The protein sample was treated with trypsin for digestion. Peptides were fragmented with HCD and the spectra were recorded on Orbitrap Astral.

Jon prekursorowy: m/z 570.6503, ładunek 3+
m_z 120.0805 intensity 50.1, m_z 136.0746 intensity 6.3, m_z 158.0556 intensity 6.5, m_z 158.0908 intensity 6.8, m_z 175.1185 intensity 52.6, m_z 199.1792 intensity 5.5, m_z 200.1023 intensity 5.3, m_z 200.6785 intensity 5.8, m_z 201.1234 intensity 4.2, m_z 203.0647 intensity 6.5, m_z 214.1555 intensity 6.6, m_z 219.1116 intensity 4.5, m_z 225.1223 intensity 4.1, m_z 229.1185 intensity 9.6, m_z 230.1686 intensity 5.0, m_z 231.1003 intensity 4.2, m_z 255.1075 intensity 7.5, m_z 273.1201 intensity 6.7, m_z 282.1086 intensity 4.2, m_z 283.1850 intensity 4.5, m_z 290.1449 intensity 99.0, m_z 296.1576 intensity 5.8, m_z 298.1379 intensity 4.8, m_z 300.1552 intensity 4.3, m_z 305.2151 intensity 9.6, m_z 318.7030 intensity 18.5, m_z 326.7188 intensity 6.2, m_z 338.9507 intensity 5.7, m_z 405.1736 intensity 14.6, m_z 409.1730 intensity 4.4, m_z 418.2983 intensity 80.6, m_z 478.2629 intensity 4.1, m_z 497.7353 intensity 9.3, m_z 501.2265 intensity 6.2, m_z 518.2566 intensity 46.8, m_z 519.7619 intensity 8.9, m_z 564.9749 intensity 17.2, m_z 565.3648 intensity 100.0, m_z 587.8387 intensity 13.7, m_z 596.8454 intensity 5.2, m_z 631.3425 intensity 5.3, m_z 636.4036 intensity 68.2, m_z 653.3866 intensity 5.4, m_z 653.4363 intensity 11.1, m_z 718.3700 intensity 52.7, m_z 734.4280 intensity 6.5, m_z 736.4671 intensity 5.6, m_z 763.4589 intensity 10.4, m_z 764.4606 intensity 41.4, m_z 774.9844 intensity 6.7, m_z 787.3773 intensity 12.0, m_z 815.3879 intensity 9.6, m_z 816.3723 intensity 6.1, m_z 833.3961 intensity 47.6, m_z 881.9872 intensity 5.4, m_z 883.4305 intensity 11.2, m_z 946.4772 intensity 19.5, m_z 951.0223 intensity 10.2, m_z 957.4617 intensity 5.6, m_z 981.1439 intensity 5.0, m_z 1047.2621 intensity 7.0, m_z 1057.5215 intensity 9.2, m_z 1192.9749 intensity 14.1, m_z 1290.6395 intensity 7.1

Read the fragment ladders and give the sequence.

For precursor m/z 570.6503 and charge 3+: neutral mass 1708.929 Da.

y series, reading in from the C-terminus, initial value water plus a proton (19.018):
y1 175.1185: +156.1007 = R
y2 290.1449: +115.0264 = D
y3 405.1736: +115.0287 = D
y4 518.2566: +113.0830 = L/I
y5 631.3425: +113.0859 = L/I
y6 718.3700: +87.0275 = S
y7 833.3961: +115.0261 = D
y8 946.4772: +113.0811 = L/I
Remaining mass between the last y ion and MH+: 763.46 = a gap, left open

The b series is read from the N-terminus and starts from a proton (1.007):
b1 418.2983: +417.2910 = L/I with the terminal +304.21
b2 565.3648: +147.0665 = F
b3 636.4036: +71.0388 = A
b4 764.4606: +128.0570 = Q

The peptide in the match is [TMTpro]-IFAQLDSIIDDR, at 1708.932 Da by calculation. The masses do not tell L from I, so that choice is not read from the ladders.

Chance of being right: 0.99
Ions assigned:
imm(F): 120.0805
y1-NH3: 158.0908
y1: 175.1185
AQ internal: 200.1023
SI internal: 201.1234
DS internal: 203.0647
FA internal: 219.1116
LD internal: 229.1185
y2-NH3: 273.1201
y2: 290.1449
cleaved tag: 305.2151
y3: 405.1736
b1: 418.2983
y4-NH3: 501.2265
y4: 518.2566
precursor-NH3+++: 564.9749
b2: 565.3648
y5: 631.3425
b3: 636.4036
y6: 718.3700
a4: 736.4671
b4: 764.4606
y7-H2O: 815.3879
y7-NH3: 816.3723
y7: 833.3961
y8: 946.4772
y9-NH3: 1057.5215